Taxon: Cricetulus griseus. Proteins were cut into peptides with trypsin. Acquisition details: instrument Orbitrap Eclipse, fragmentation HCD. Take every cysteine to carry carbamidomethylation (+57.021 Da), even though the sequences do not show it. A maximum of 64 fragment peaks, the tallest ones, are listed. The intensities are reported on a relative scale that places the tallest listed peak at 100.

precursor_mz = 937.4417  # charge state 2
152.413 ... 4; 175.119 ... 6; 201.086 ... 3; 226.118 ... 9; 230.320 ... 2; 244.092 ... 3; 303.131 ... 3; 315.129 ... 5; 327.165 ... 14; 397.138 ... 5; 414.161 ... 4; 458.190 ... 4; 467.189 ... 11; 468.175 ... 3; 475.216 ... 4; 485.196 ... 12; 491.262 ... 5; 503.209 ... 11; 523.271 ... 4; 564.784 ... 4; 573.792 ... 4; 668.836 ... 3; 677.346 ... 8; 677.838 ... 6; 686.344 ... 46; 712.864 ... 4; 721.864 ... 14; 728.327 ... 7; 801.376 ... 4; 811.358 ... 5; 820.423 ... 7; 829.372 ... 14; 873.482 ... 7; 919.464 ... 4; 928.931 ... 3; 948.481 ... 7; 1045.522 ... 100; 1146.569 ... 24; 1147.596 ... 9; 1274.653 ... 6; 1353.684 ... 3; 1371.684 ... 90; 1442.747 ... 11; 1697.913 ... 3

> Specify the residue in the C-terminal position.
That is arginine (R).

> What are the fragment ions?
175.119 y(1) +R
491.262 y(4) +TSQ
820.423 y(7) +SEL
948.481 y(9) +GA
1045.522 y(10) +P
523.271 y(10)(2+)
1146.569 y(11) +T
573.792 y(11)(2+)
1274.653 y(12) +Q
1371.684 y(13) +P
686.344 y(13)(2+)
1442.747 y(14) +A
721.864 y(14)(2+)
303.131 b(4)
503.209 b(6) +EA
728.327 b(8) +PQ
829.372 b(9) +T
564.784 y(11)-H2O(2+)
1353.684 y(13)-H2O
677.346 y(13)-H2O(2+)
677.838 y(13)-NH3(2+)
712.864 y(14)-H2O(2+)
414.161 b(5)-H2O
485.196 b(6)-H2O
811.358 b(9)-H2O
475.216 a(6)
801.376 a(9)
928.931 p-NH3(2+)
201.086 int(EA)
226.118 int(PQ)
244.092 int(GGE)
315.129 int(GGEA)
327.165 int(PQT)

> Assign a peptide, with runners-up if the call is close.
STGGEAPQTPGASELTSQR
Probability correct: 0.99

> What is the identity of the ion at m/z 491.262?
Ion: y(4). m/z: 491.262. Corresponds to the last 4 residues (TSQR), charge 1+.

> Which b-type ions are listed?
b4, b6, b8 and b9.

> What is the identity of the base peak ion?
That's y(10) at m/z 1045.522, in other words the last 10 residues (PGASELTSQR), charge 1+.